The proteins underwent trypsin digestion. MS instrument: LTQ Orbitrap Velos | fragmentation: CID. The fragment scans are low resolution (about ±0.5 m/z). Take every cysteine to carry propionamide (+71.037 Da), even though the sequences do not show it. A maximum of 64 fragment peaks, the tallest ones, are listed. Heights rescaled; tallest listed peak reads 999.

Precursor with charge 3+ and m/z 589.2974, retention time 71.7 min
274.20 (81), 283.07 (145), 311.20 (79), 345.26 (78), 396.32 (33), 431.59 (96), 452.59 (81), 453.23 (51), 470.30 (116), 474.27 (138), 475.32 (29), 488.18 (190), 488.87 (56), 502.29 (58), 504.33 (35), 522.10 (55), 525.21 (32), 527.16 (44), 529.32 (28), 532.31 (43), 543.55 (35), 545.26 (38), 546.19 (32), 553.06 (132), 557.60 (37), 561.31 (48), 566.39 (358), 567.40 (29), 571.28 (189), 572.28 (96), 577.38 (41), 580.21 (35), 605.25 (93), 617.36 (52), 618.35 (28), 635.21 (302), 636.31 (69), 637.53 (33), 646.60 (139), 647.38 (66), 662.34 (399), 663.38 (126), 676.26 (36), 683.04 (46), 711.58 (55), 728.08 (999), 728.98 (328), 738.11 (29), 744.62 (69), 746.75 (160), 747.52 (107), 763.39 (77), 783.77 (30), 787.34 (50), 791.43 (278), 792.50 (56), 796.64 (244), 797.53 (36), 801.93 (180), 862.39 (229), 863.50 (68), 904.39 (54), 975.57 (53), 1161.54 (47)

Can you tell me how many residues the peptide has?
Number of residues: 16.

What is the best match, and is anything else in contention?
YDATAIQVLEGMEAVR
P(correct): 99%
Close rivals: nothing close

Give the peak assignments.
274.20 -> y2, 345.26 -> y3, 396.32 -> y7++, 431.59 -> b8++, 452.59 -> y8++, 474.27 -> y4, 475.32 -> y4 isotope, 488.18 -> b9++, 502.29 -> y9++, 553.06 -> b10++, 566.39 -> y10++, 605.25 -> y5, 617.36 -> b6-H2O, 635.21 -> b6, 636.31 -> b6 isotope, 662.34 -> y6, 663.38 -> y6 isotope, 744.62 -> y14++, 746.75 -> b14++, 763.39 -> b7, 787.34 -> b15-H2O++, 791.43 -> y7, 792.50 -> y7 isotope, 796.64 -> b15++, 801.93 -> y15++, 862.39 -> b8, 863.50 -> b8 isotope, 904.39 -> y8, 975.57 -> b9, 1161.54 -> b11

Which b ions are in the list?
b6, b7, b8, b9, b10, b11, b14 and b15.

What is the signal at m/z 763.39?
The ion observed at m/z 763.39 is b7. It represents the first 7 residues (YDATAIQ), charge 1+.

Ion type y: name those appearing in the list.
y2, y3, y4, y5, y6, y7, y8, y9, y10, y14 and y15.

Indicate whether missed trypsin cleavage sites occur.
No, none.